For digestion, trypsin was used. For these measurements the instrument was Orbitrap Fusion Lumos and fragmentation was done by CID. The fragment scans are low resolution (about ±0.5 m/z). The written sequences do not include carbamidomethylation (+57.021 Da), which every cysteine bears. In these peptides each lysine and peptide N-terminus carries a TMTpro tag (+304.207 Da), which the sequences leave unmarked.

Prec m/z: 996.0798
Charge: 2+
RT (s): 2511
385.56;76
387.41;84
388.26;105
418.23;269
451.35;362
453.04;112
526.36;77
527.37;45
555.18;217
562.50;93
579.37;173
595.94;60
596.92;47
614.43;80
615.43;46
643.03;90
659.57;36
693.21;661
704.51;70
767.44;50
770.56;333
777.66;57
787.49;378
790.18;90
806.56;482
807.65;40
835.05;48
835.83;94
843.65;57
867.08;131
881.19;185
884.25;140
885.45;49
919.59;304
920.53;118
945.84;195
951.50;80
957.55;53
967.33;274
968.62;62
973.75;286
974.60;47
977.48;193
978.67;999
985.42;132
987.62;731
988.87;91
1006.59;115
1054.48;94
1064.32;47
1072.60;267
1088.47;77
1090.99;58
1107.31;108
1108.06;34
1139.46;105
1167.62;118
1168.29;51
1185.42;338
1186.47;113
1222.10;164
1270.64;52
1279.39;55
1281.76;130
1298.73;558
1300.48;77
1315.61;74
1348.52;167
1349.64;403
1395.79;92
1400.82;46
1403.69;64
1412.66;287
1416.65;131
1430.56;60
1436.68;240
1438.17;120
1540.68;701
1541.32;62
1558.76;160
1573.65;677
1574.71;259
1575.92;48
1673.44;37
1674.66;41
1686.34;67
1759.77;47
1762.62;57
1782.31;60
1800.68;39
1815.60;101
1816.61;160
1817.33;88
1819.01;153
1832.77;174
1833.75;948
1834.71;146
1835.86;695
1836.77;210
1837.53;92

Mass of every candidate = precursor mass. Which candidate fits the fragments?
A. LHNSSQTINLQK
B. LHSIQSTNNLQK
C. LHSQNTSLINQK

Candidate C, LHSQNTSLINQK. Number of matched b and y ions: 15 for A, 14 for B and 22 for C.

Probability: 99%
Labelled peaks: 418.23 b1, 451.35 y1, 555.18 b2, 579.37 y2, 614.43 a3, 693.21 y3, 770.56 b4, 787.49 y11^2, 806.56 y4, 807.65 y4+i, 884.25 b5, 885.45 b5+i, 919.59 y5, 920.53 y5+i, 967.33 b6-H2O, 985.42 b6, 1006.59 y6, 1054.48 b7-H2O, 1072.60 b7, 1107.31 y7, 1167.62 b8-H2O, 1185.42 b8, 1186.47 b8+i, 1270.64 a9, 1298.73 b9, 1349.64 y9, 1395.79 b10-NH3, 1412.66 b10, 1436.68 y10, 1540.68 b11, 1573.65 y11, 1574.71 y11+i